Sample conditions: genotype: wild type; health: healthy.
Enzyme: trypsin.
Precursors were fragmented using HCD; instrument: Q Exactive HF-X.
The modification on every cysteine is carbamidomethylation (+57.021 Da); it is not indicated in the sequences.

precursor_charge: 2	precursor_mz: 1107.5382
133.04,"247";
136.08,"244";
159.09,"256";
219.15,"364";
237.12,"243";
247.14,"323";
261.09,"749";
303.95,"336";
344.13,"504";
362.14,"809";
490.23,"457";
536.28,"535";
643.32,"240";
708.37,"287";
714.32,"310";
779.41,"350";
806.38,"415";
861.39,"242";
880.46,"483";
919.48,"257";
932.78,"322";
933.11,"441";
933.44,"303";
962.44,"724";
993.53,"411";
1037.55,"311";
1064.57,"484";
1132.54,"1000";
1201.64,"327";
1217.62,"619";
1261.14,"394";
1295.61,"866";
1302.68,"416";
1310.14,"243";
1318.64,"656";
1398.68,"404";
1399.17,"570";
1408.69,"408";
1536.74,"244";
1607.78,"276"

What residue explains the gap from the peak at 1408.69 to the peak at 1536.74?
The separation is 128.05, consistent with glutamine (Q) at residue mass 128.06.

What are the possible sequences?
VFSSWAQLYGITFSHPSWT
Confidence: 0.99
Other possibilities: none

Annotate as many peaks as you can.
490.23 is y4, 714.32 is y6 +SH, 861.39 is y7 +F, 962.44 is y8 +T, 1132.54 is y10 +GI, 1295.61 is y11 +Y, 1408.69 is y12 +L, 1536.74 is y13 +Q, 1607.78 is y14 +A, 247.14 is b2 +VF, 806.38 is b7, 219.15 is a2, 136.08 is imm. Y, 159.09 is imm. W

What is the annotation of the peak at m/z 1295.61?
The peak at m/z 1295.61 is assigned to y11, which represents the last 11 residues (YGITFSHPSWT), charge 1+.

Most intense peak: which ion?
That peak, m/z 1132.54, is y10: the last 10 residues (GITFSHPSWT), charge 1+.

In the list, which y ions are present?
y4, y6, y7, y8, y10, y11, y12, y13 and y14.

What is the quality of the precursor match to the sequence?
The mass error is +1.7 ppm, as the calculated m/z is 1107.5364.